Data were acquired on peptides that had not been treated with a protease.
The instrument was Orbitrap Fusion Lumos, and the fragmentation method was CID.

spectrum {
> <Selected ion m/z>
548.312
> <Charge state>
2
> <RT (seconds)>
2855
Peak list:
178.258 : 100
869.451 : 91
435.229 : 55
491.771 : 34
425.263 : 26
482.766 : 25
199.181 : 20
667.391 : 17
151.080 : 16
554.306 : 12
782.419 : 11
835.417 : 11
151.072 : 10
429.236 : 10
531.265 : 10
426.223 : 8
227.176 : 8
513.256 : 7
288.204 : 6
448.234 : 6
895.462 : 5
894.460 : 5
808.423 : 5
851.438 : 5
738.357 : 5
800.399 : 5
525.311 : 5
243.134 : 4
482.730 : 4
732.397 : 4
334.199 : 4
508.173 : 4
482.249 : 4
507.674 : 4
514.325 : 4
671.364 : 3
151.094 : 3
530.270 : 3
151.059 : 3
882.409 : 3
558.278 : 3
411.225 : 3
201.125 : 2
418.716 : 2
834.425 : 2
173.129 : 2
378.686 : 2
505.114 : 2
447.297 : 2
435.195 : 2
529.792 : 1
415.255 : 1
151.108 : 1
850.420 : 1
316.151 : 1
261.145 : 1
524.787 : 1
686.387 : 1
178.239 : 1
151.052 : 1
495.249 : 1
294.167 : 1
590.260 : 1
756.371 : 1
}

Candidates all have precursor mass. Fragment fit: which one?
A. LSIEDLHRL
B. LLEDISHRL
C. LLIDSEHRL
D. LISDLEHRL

The answer is D.

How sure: near certain, 99%
Peak identities: y_7 (869.451); y_7 2+ (435.229); y_8 2+ (491.771); y_3 (425.263); b_8 2+ (482.766); a_2 (199.181); y_5 (667.391); y_4 (554.306); y_6 (782.419); b_4 (429.236); y_7-H2O 2+ (426.223); b_2 (227.176); y_2 (288.204); b_7 (808.423); y_7-H2O (851.438); int. LE (243.134); y_5 2+ (334.199); b_6 (671.364); b_4-H2O (411.225); int. IS (201.125); int. IS-CO (173.129); int. ISD (316.151); int. HR (294.167)